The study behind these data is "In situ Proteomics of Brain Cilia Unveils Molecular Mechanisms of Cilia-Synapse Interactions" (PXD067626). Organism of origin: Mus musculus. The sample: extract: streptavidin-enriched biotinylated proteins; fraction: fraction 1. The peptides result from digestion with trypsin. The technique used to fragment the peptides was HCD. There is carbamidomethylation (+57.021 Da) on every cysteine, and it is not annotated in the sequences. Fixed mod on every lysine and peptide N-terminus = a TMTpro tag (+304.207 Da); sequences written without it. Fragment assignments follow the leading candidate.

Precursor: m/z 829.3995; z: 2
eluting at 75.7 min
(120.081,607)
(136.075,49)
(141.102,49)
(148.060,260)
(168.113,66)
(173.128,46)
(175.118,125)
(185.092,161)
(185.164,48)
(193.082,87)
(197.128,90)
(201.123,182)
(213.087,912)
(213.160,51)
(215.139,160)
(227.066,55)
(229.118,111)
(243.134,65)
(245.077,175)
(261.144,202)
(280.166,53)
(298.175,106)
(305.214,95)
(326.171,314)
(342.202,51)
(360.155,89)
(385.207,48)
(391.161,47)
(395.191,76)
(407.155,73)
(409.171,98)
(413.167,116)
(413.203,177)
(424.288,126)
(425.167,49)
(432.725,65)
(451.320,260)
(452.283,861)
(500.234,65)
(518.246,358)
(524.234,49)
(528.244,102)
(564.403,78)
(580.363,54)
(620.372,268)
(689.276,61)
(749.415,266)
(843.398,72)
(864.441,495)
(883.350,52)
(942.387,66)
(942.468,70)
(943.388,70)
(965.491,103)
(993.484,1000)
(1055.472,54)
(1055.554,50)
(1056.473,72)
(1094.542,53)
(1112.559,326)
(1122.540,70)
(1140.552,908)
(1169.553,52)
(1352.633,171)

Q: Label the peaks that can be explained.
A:
193.082 → y2 +SS
518.246 → y5 +PDL
452.283 → b1 +F
620.372 → b3 +PA
749.415 → b4 +E
864.441 → b5 +D
993.484 → b6 +E
1140.552 → b7 +F
1352.633 → b9 +PD
500.234 → y5-H2O
1122.540 → b7-H2O
424.288 → a1
965.491 → a6
1112.559 → a7
173.128 → int LS-CO
185.092 → int PD-CO
201.123 → int LS
213.087 → int PD
227.066 → int ED-H2O
229.118 → int DL
245.077 → int ED
326.171 → int PDL
360.155 → int FPD
413.167 → int PAED
413.203 → int PDLS
689.276 → int PAEDEF
120.081 → Imm-F
305.214 → cleaved tag

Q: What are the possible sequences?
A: FPAEDEFPDLSS
Conf.: 0.99
Not ruled out: none found

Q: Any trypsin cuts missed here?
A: Zero missed sites.

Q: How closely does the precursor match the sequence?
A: Taking 829.3995 as the calculated m/z, the error equals 0.0 ppm.